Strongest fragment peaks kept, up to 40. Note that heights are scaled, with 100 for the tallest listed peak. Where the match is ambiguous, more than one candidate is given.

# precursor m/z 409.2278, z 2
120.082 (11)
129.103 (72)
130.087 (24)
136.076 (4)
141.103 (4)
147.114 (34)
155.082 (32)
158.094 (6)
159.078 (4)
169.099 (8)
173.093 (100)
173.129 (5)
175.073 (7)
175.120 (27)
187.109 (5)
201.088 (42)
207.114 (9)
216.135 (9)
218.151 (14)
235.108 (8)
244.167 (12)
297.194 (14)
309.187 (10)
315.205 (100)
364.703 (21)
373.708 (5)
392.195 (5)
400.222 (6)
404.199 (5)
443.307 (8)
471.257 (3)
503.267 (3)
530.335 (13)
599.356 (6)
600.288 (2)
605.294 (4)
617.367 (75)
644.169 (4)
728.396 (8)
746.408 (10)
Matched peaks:
173.093 → a2
315.205 → y3
617.367 → y6
129.103 → y1-H2O
201.088 → b2
147.114 → y1
130.087 → y1-NH3
364.703 → y7-H2O++
218.151 → y2
297.194 → y3-H2O
530.335 → y5
309.187 → y6++
746.408 → y7
216.135 → internal-SK
728.396 → y7-H2O
169.099 → internal-PA
175.073 → internal-SS
599.356 → y6-H2O
400.222 → precursor-H2O++
373.708 → y7++
141.103 → internal-PA-CO
ID: AESSKPAK
Posterior probability: 99%
Alternatives: none close
Mods: none
Elemental formula: C34H60N10O13
Monoisotopic mass: 816.4341 Da
Explained intensity: 79%
Bond coverage: 6 of 7
Peptide ends: one end was not made by the enzyme
Order not shown by the fragments: S4-K5

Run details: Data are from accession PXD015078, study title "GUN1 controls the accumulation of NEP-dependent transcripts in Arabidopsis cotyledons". The sample originates from Arabidopsis thaliana. The sample: strain: Col-0; genotype: wild type; material: seedlings (cotyledons); treatment: lincomycin; time: 6 days after sowing; extract: soluble protein fraction. Enzyme used for proteolysis: trypsin. The measurements were made on Q Exactive.